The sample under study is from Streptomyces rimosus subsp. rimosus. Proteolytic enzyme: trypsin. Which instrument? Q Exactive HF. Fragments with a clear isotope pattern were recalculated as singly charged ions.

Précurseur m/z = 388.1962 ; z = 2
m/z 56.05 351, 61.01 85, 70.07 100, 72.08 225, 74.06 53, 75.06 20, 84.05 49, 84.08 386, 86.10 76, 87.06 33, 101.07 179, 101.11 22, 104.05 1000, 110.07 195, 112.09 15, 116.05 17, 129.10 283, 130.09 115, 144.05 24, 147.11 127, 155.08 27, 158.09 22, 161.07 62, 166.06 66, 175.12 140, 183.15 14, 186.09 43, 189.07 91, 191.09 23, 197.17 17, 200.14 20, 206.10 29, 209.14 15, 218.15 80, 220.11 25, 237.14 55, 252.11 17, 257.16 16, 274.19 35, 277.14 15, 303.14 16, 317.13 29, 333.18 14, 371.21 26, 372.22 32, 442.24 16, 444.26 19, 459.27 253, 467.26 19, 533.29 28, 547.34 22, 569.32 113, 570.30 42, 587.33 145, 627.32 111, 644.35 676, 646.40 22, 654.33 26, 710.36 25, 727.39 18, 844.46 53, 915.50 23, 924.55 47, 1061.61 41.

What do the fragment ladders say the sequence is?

The precursor ion at m/z 388.1962 carries charge 2+, so its neutral mass is 774.378 Da.

y series | from C-terminus | start H2O + H+ (19.018):
y1 175.12: +156.10 = R
y2 274.19: +99.07 = V
y4 459.27: +185.08 = possibly A + N, or G + Q (order not shown)
y5 587.33: +128.06 = Q
y6 644.35: +57.02 = G
Delta (MH+ - last y): 131.04 = M

From a start of one proton (1.007), the b ions read from the N-terminal end:
b2 189.07: +188.06 = possibly G + M, or S + T (order not shown)
b3 317.13: +128.06 = Q

What the steps support is MGQ{185.08}VR; they leave the rest open.

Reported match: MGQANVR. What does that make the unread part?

AN weighs 185.080, for the gap of 185.08.
Its calculated mass is 774.381 Da, and the precursor gives 774.378.

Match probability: 98%
Labelled peaks: immonium V at 72.08, immonium Q-NH3 at 84.05, immonium N at 87.06, immonium Q at 101.07, immonium M at 104.05, immonium R-NH3 at 112.09, y1-NH3 at 158.09, a2 at 161.07, y1 at 175.12, internal GQ at 186.09, b2 at 189.07, y2-NH3 at 257.16, y2 at 274.19, b3 at 317.13, y3-NH3 at 371.21, y4-NH3 at 442.24, y4 at 459.27, y5-NH3 at 570.30, y5 at 587.33, y6-NH3 at 627.32, y6 at 644.35